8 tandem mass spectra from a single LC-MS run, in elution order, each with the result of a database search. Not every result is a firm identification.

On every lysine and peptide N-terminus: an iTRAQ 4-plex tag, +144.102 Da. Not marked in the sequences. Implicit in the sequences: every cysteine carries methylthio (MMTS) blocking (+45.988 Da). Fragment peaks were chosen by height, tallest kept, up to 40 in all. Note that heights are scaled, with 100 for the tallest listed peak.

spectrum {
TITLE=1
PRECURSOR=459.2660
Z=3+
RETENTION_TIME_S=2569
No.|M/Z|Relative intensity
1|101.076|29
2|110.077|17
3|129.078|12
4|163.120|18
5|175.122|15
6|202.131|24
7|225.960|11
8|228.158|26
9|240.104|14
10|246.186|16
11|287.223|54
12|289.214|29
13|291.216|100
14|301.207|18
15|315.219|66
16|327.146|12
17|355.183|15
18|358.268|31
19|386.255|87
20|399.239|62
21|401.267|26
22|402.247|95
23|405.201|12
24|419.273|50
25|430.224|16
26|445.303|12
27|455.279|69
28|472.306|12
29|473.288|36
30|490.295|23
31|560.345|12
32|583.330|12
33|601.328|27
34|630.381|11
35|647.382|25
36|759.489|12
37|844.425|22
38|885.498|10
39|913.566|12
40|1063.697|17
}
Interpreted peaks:
291.216: y1
419.273: y2
647.382: y4
202.131: b1
315.219: b2
386.255: b3
473.288: b4
844.425: b7
402.247: y2-NH3
885.498: y6-H2O
455.279: b4-H2O
583.330: b5-H2O
287.223: a2
Putative peptide: GLASQQDLQK (confidence 0.99)
Share of listed intensity explained: 56%
Cleavages seen: 8 of 9
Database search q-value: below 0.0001
Taxon: Acidithiobacillus ferrooxidans
Precursor neutral mass: 1374.776 Da

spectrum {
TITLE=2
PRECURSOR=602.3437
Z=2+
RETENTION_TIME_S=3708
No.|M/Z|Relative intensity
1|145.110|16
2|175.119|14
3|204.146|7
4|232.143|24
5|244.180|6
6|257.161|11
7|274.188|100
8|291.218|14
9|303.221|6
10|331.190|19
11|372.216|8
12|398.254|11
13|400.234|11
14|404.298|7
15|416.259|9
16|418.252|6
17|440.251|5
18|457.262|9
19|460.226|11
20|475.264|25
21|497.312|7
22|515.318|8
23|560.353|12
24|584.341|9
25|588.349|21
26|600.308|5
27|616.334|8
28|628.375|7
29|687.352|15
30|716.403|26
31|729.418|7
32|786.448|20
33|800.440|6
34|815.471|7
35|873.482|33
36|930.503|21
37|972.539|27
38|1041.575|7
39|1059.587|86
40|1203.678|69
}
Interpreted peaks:
175.119: y1
274.188: y2
786.448: y7
873.482: y8
972.539: y9
232.143: b1
475.264: b4
588.349: b5
716.403: b6
815.471: b7
930.503: b8
257.161: y2-NH3
400.234: b3-H2O
204.146: a1
560.353: a5
1203.678: p
145.110: tag ion
Putative peptide: SVSGIQVDVR (confidence 0.99)
Share of listed intensity explained: 62%
Cleavages seen: 9 of 9
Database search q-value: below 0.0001
Taxon: Acidithiobacillus ferrooxidans
Precursor neutral mass: 1202.673 Da

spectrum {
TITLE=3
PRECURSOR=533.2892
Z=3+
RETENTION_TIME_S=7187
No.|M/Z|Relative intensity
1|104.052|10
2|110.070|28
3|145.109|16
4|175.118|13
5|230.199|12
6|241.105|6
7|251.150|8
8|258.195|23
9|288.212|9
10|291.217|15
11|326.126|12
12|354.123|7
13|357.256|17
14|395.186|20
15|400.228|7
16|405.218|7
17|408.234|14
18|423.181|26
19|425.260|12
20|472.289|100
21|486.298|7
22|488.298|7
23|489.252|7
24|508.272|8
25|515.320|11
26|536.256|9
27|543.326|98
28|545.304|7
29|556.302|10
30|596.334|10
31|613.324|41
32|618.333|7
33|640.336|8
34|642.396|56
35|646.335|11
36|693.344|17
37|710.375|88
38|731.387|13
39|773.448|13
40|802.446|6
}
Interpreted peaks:
175.118: y1
545.304: y5
731.387: y6
258.195: b1
357.256: b2
488.298: b3
230.199: a1
104.052: imm. M
145.109: tag ion
Putative peptide: LVMPNPAWEGIAR (confidence 0.90)
Share of listed intensity explained: 15%
Cleavages seen: 6 of 12
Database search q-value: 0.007
Taxon: Acidithiobacillus ferrooxidans
Precursor neutral mass: 1596.846 Da

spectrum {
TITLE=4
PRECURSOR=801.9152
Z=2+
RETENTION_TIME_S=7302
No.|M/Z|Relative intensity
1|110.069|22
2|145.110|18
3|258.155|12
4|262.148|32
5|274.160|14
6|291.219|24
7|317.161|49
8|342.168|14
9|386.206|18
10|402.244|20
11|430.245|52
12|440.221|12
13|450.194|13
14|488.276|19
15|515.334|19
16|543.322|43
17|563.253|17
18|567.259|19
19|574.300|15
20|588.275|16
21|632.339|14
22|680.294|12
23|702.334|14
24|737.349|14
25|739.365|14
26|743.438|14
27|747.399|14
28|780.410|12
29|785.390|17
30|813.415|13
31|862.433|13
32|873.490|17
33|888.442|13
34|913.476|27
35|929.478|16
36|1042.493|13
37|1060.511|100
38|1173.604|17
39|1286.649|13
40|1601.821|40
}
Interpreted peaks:
262.148: y2
563.253: y4
1060.511: y9
1173.604: y10
1286.649: y11
317.161: b2
430.245: b3
543.322: b4
1042.493: y9-H2O
402.244: a3
515.334: a4
145.110: tag ion
Putative peptide: GDLLPTALDWDSR (confidence 0.90)
Share of listed intensity explained: 46%
Cleavages seen: 5 of 12
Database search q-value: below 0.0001
Taxon: Acidithiobacillus ferrooxidans
Precursor neutral mass: 1601.816 Da

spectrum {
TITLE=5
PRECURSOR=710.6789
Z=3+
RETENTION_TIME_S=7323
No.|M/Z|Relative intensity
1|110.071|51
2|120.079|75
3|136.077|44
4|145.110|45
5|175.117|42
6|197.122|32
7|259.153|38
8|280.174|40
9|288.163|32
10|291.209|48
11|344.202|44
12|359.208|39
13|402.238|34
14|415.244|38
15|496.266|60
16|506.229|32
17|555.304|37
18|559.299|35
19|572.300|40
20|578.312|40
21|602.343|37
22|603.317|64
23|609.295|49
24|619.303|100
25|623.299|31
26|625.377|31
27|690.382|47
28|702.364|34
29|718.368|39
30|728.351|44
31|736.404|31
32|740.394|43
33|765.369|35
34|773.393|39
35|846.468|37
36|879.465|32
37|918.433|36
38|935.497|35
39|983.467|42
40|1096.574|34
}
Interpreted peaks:
175.117: y1
983.467: y8
344.202: b2
415.244: b3
619.303: b5
718.368: b6
555.304: b5-CH4SO
136.077: imm. Y
145.110: tag ion
Putative peptide: AQAM[+15.9949]GVQTSIQDMLTYGR (confidence 0.90)
Share of listed intensity explained: 26%
Cleavages seen: 6 of 17
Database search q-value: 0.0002
Taxon: Acidithiobacillus ferrooxidans
Precursor neutral mass: 2129.015 Da

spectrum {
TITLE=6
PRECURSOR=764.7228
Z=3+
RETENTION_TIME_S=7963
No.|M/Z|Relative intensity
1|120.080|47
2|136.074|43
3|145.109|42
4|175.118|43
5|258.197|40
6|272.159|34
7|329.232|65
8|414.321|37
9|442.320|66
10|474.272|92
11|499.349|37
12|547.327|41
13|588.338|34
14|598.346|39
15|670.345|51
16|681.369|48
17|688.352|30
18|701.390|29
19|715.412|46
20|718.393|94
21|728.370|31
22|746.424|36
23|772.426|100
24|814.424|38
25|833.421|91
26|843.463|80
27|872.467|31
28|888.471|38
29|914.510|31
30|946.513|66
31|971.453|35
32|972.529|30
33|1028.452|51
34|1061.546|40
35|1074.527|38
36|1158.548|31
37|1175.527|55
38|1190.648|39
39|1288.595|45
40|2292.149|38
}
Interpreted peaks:
175.118: y1
1028.452: y9
1175.527: y10
1288.595: y11
888.471: b7-NH3
2292.149: p
120.080: imm. F
145.109: tag ion
Putative peptide: TTSFRPAVIFGEGDSFFNR (confidence 0.60)
Precursor neutral mass: 2291.147 Da

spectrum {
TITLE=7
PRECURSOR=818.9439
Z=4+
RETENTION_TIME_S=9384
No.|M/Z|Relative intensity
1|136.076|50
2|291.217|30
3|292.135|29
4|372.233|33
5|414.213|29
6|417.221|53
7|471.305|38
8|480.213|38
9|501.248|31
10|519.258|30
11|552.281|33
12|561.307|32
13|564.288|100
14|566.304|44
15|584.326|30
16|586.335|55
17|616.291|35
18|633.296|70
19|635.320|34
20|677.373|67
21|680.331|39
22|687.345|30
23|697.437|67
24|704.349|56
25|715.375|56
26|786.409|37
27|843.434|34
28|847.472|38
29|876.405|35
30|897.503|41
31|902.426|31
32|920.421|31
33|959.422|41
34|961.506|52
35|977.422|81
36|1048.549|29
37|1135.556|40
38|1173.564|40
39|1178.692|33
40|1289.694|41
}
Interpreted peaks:
697.437: y7
1178.692: y12
471.305: b4
586.335: b5
715.375: b6
786.409: b7
843.434: b8
Putative peptide: AAIADEAGPEDIVM[+15.9949]PGHIFPLAAEPGGVLVR (confidence 0.90)
Share of listed intensity explained: 19%
Cleavages seen: 7 of 30
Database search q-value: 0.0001
Taxon: Acidithiobacillus ferrooxidans
Precursor neutral mass: 3271.746 Da

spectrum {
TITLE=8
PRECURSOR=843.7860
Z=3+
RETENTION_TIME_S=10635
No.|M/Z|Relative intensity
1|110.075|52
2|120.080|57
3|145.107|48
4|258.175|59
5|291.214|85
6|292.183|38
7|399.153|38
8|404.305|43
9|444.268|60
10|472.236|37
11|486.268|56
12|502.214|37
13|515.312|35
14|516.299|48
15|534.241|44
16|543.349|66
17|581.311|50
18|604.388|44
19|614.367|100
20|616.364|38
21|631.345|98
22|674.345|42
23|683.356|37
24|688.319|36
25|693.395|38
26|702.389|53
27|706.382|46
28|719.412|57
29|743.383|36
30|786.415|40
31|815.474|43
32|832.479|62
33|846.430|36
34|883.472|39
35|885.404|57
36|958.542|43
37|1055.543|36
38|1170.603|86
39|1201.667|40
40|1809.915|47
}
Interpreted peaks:
958.542: y9
1170.603: y11
631.345: b5
702.389: b6
815.474: b7
1055.543: y10-H2O
120.080: imm. F
Putative peptide: STLANALLGFVQPDSGEILINGR (confidence 0.60)
Precursor neutral mass: 2528.336 Da

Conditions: Species of origin: Acidithiobacillus ferrooxidans ATCC 53993. The study asks how the biomining acidophile Acidithiobacillus ferrooxidans ATCC 53993 copes with high cadmium concentrations. Cells grown without cadmium, cells adapted to 100 mM CdSO4 and cells given a 60 min shock in 75 mM CdSO4 were compared by iTRAQ 4-plex quantitative proteomics. The three labelled samples were pooled into one mix, which was injected three times as technical replicates. Proteins were digested with trypsin. Which instrument? TripleTOF 5600.